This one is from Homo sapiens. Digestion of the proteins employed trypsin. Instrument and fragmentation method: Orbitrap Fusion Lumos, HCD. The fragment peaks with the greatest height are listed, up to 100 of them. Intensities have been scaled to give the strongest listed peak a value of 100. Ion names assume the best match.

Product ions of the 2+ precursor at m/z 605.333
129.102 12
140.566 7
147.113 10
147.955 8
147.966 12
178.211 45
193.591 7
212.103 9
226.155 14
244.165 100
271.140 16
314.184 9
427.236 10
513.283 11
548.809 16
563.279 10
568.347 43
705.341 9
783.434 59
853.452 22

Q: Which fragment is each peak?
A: 147.11 -> y1, 244.17 -> y2, 568.35 -> y5, 783.43 -> y7, 548.81 -> y9++, 129.10 -> y1-H2O, 226.16 -> y2-H2O, 212.10 -> int. PN, 314.18 -> int. AK(gg)

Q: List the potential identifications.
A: (ac)-AAK(gg)SQPNIPK, probability 99%

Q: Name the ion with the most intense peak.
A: The signal at m/z 244.165 is annotated y2: the last 2 residues (PK), charge 1+.